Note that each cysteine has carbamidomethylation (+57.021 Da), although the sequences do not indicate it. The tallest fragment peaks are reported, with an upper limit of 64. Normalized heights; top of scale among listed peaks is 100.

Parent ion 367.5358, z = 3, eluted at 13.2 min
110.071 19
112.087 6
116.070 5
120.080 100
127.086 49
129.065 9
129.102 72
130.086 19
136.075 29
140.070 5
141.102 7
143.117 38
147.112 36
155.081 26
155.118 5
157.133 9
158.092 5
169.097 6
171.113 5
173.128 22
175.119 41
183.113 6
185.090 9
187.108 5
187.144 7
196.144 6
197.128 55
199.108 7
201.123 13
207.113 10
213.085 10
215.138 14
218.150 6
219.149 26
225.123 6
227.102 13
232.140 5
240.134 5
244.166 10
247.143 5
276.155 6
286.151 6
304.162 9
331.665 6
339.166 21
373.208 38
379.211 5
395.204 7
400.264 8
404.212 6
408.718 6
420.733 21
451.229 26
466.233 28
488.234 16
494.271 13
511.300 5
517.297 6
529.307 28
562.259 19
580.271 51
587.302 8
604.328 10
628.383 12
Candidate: ELETVERPK
Estimated confidence: fairly high, 90%
Matched intensity: 22%
Backbone bonds with an ion: 5 of 8
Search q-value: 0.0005
Residues the ladder does not order: E1-T4
Peak labels: 112.087 = imm R-NH3, 129.102 = y1-H2O, 130.086 = y1-NH3, 147.112 = y1, 215.138 = a2, 225.123 = b2-H2O, 244.166 = y2, 400.264 = y3, 420.733 = y7-H2O++, 511.300 = y4-H2O, 529.307 = y4, 628.383 = y5

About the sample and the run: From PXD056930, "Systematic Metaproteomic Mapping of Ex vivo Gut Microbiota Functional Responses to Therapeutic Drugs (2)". The sample: organism: human gut metagenome; material: feces (ex vivo cultured gut microbiota). Protease: trypsin. Acquired on Orbitrap Exploris 480 with HCD.